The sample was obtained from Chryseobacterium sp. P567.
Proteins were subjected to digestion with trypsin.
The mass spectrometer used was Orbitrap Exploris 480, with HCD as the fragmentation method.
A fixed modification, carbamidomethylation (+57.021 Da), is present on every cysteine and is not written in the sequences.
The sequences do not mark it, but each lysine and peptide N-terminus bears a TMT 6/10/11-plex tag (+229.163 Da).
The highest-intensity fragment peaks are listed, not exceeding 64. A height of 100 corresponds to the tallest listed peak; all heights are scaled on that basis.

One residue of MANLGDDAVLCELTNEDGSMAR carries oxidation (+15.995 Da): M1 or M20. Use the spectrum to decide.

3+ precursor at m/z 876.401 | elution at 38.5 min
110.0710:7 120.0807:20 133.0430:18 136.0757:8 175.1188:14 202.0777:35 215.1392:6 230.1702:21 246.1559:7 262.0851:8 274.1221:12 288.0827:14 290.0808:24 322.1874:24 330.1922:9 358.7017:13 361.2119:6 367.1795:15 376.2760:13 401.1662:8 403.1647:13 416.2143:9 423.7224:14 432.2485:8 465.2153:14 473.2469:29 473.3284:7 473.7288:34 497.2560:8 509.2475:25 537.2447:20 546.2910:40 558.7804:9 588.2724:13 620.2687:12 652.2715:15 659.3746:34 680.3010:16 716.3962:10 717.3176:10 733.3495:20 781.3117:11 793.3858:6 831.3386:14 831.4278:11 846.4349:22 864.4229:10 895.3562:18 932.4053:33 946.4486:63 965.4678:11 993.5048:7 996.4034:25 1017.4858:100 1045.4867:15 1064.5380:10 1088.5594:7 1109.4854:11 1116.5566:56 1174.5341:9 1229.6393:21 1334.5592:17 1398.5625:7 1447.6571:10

The modification is on M20: MANLGDDAVLCELTNEDGSM(+15.99)AR. Ion(s) b7 at 946.4486, b8 at 1017.4858 and b9 at 1116.5566: match for M20, no match for M1.

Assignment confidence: 99%
Peak labels: 175.1188: y1; 246.1559: y2; 537.2447: y5; 652.2715: y6; 781.3117: y7; 895.3562: y8; 996.4034: y9; 1109.4854: y10; 1398.5625: y12; 361.2119: b1; 432.2485: b2; 546.2910: b3; 659.3746: b4; 716.3962: b5; 831.4278: b6; 946.4486: b7; 1017.4858: b8; 1116.5566: b9; 1229.6393: b10; 473.2469: y5-64; 588.2724: y6-64; 717.3176: y7-64; 932.4053: y9-64; 1045.4867: y10-64; 1174.5341: y11-64; 1334.5592: y12-64; 1447.6571: y13-64; 1088.5594: a9; 215.1392: LT internal; 262.0851: CE-28 internal; 274.1221: LC internal; 288.0827: GDD internal; 290.0808: CE internal; 401.1662: LGDD internal; 403.1647: LCE internal; 133.0430: imm(C(cam)); 230.1702: cleaved tag